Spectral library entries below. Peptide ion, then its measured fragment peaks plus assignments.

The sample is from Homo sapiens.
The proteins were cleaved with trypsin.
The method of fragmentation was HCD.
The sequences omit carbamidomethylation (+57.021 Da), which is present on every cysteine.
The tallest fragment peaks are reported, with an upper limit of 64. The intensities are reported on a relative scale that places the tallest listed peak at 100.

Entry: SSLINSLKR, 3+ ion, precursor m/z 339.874
    101.0714:2
    102.0554:23
    104.0533:30
    114.0554:7
    120.0811:9
    128.1077:1
    129.0660:17
    129.1022:6
    133.1277:1
    147.0765:41 a2
    155.1173:2
    157.0613:3 b2-18
    158.0923:3 y1-17
    173.1286:40 internal SL-28
    175.0715:18 b2
    175.0866:1
    175.1191:26 y1
    183.1125:5 internal SL-18
    191.1175:1
    199.1806:39 internal LI-28
    201.1234:14 internal SL
    211.1075:2
    227.1757:7 internal LI
    228.1338:3 internal IN
    233.0949:5
    252.1690:3 y4^2+
    259.6231:4
    261.0906:3
    262.1960:3
    270.1448:5 b3-18
    286.1872:3 y2-17
    289.1323:2
    300.1840:3 y5-18^2+
    300.6778:5 y5-17^2+
    303.2134:6 y2
    306.1595:27
    309.1899:14 y5^2+
    315.1666:2 internal INS
    333.8696:3 precursor-18^3+
    357.2189:5 y6-17^2+
    365.7324:37 y6^2+
    375.2813:6
    416.2970:8 y3
    417.1920:5
    422.2741:17 y7^2+
    435.2017:35
    442.1760:1
    456.7890:1 y8-18^2+
    465.2901:1
    465.7913:10 y8^2+
    470.7823:3
    503.3307:25 y4
    548.3096:1
    566.2428:28
    568.2415:1
    599.3576:3 y5-18
    600.3476:16 y5-17
    617.3730:100 y5
    621.3970:3
    628.3406:5
    713.4286:4 y6-17
    730.4567:33 y6
    740.4468:2
    741.4268:3
Confidence: 99%

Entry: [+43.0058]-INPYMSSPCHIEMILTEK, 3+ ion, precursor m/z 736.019
    101.0715:11
    102.0555:5 imm(E)
    104.0533:5 imm(M)
    110.0718:15 imm(H)
    120.0812:22
    129.1025:100 a1
    130.0865:11 y1-17
    133.0433:6 imm(C(cam))
    136.0759:20 imm(Y)
    147.1130:18 y1
    157.0974:50 b1
    157.1335:7
    159.0403:7
    159.0920:7
    175.1191:9
    176.0671:5
    183.1132:6
    185.1286:6
    201.1236:6
    221.1287:8
    228.1346:22
    233.1288:45 internal PY-28
    244.0930:9
    254.1134:6 b2-17
    258.1453:9 y2-18
    261.1237:34 internal PY
    271.1406:17 b2
    276.1560:9 y2
    287.0989:41
    288.2031:5
    368.1947:5 b3
    375.1669:10 internal NPY
    377.2037:21 y3
    392.1639:8 internal PYM
    490.2893:14 y4
    557.3049:7 y9^2+
    645.9726:18 y16^3+
    648.3808:5
    661.3122:7
    671.4224:6
    685.8444:35 y11^2+
    729.3602:15 y12^2+
    734.4172:7 y6
    742.8845:5
    747.4442:8
    748.3352:11
    772.8770:25 y13^2+
    802.4454:6
    828.9540:5
    829.4302:12
    838.3964:35 y14^2+
    861.4207:7
    863.4573:16 y7
    888.5060:7
    919.9297:20 y15^2+
    922.4865:5
    968.4551:30 y16^2+
    976.5433:11 y8
    979.5048:6
    1025.4791:5 y17^2+
    1025.9786:7 y17^2+ 13C
    1072.5874:35
    1113.5991:7 y9
    1370.6830:13 y11
Confidence: 99%

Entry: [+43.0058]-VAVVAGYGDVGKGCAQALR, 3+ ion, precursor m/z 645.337
    102.0555:42
    104.0534:13
    110.0718:21
    115.0869:41 a1
    117.1029:15
    120.0812:100
    129.1027:21
    133.1275:14
    136.0759:93 imm(Y)
    137.1165:21
    143.0817:42 b1
    143.1177:14
    155.1277:14
    171.1134:17
    193.0978:21
    199.0717:34
    201.1237:14
    214.1188:91 b2
    217.0822:20
    221.0924:37
    223.1084:14
    227.0666:27
    228.1350:18 internal VAG
    245.0764:19
    313.1873:72 b3
    320.1607:39
    356.1094:16
    412.2565:30 b4
    425.1304:14
    439.7275:25
    443.1411:15
    462.2382:17
    496.2700:13
    530.2919:14 y10^2+
    609.3031:20
    616.3124:14 y12^2+
    616.8191:15 y12^2+ 13C
    647.3289:51
    683.3357:14
    697.8448:16 y13^2+
    724.3197:16
    726.3554:61 y14^2+
    736.4730:19
    738.3408:30
    761.8737:61 y15^2+
    762.3789:66 y15^2+ 13C
    766.0748:32
    766.7377:14
    775.3845:34 y7
    776.4014:17
    802.4124:16 y16-18^2+
    809.3834:34
    811.4098:64 y16^2+
    813.9305:18
    814.4362:21
    853.4780:20
    861.4408:20
    874.4633:19
    878.4475:78
    896.4781:17
    896.9595:19
    960.5048:32 y9
    991.5283:26
    1090.6045:15
Confidence: 98%

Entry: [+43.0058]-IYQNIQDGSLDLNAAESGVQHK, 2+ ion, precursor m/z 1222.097
    129.1024:20 a1
    136.0758:44 imm(Y)
    147.1132:9 y1
    157.0975:19 b1
    200.1398:14 internal NI-28
    228.1357:8 internal NI
    243.1089:38 internal QN
    244.0937:12 internal QD
    249.1606:10
    266.1619:15 y2-18
    284.1721:29 y2
    292.1295:100 internal YQ
    306.1603:12
    320.1605:30 b2
    337.1883:16
    339.1674:13
    356.1938:32 internal QNI
    359.1570:11 internal AAES
    361.1513:12
    378.1788:16
    389.1474:16
    394.2202:14 y3-18
    395.2049:15 y3-17
    405.2149:10
    406.1722:95 internal YQN
    412.2308:21 y3
    431.1939:13 b3-17
    448.2197:10 b3
    458.2250:10
    491.2597:17
    502.2317:13
    511.3021:9 y4
    519.2567:34 internal YQNI
    545.2379:12 b4-17
    562.2623:46 b4
    568.3195:27 y5
    632.3425:17
    655.3525:45 y6
    675.3474:22 b5
    762.3467:10
    766.3895:10 y7-18
    784.3970:39 y7
    855.4329:39 y8
    897.4043:10
    926.4737:27 y9
    1023.4929:11 y10-17
    1040.5117:31 y10
    1153.6007:37 y11
    1205.6077:9
    1268.6268:36 y12
    1381.7128:31 y13
    1468.7518:15 y14
    1507.7557:12 y15-18
    1525.7612:60 y15
    1622.7700:8 y16-18
    1623.7838:13 y16-18 13C
    1640.7908:32 y16
    1733.8201:10
    1734.8293:15
    1751.8246:48 y17-17
    1768.8551:24 y17
    1779.8407:8
    1881.9384:15 y18
    1995.9713:10 y19
Confidence: 99%

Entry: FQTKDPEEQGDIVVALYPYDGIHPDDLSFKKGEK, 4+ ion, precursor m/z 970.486
    120.0811:21 imm(F)
    129.1025:11 y1-18
    136.0757:12 imm(Y)
    165.1024:7
    171.1132:5 internal VA
    230.1502:6 internal TK
    270.1816:5 internal VVA
    276.1344:22 b2
    284.1981:8 internal VAL
    333.1774:8 y3
    461.2728:8 y4
    620.3071:11 b5
    629.2747:10 b11-18^2+
    629.7703:12 b11-17^2+
    638.2780:50 b11^2+
    649.9892:5
    680.8177:12
    681.3206:13
    683.3103:10
    685.8128:7 b12-18^2+
    686.3135:10 b12-17^2+
    694.8203:32 b12^2+
    730.3569:8
    730.8592:9
    735.3495:7 b13-18^2+
    735.8489:10 b13-17^2+
    744.3560:23 b13^2+
    779.8788:8
    785.9106:12 y14^2+
    786.4178:14 y14^2+ 13C
    793.8849:13 b14^2+
    794.3875:16 b14^2+ 13C
    822.4039:5
    829.4052:18 b15^2+
    846.3910:12 b7
    868.3996:5
    885.9449:7 b16^2+
    936.5383:7 y8
    964.4720:9 y17-18^2+
    965.5000:9
    967.4794:5 b17^2+
    973.4873:100 y17^2+
    975.4598:17 b8
    976.4496:7
    1000.4241:14
    1046.0042:8 y18-18^2+
    1046.5084:11 y18-17^2+
    1055.0222:61 y18^2+
    1102.5508:5 y19-18^2+
    1103.5137:8 b9
    1111.5618:41 y19^2+
    1147.0818:44 y20^2+
    1196.6187:37 y21^2+
    1197.1162:66 y21^2+ 13C
    1246.1490:22 y22^2+
    1263.6608:24 y11
    1265.6461:7
    1275.5446:19 b11
    1388.6589:8 b12
    1389.6370:8
    1400.7318:9 y12
    1401.7126:8
    1487.6843:7 b13
    1570.8270:9 y14
Confidence: 99%

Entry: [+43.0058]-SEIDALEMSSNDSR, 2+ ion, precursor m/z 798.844
    102.0550:29 imm(E)
    103.5398:18
    113.0345:46
    124.8252:18
    127.7361:16
    129.1025:27
    132.0655:45
    136.0762:20
    146.0057:17
    147.1129:22
    150.1662:20
    153.5629:16
    166.8523:25
    173.1292:21
    217.0813:40
    218.2131:19
    220.5386:16
    229.1186:23
    241.6100:18
    242.0767:100 b2-18
    245.1492:49
    262.1510:95 y2
    268.0347:18
    299.3059:16
    300.1548:39 internal IDA
    356.2059:17
    358.1606:27 internal EID
    373.1708:26 b3
    395.4376:19
    400.1914:18
    402.6234:19
    422.0773:16
    429.0889:21
    441.7278:18
    488.2011:62 b4
    504.0711:22
    535.4092:19
    559.2379:28 b5
    578.2515:23 y5
    602.6357:18
    634.1514:21
    646.3167:18
    656.6736:22
    658.5098:19
    665.2897:27 y6
    672.1071:17
    703.2889:24
    760.5943:19
    796.3259:72 y7
    832.8594:20
    842.4406:19
    908.3206:21
    925.3707:57 y8
    937.6839:18
    997.6737:23
    1038.4604:51 y9
    1055.0657:18
    1109.4923:38 y10
    1224.5126:50 y11
    1243.8955:19
    1375.5715:18
    1416.9598:20
    1485.6212:24
    1577.0922:24
Confidence: 99%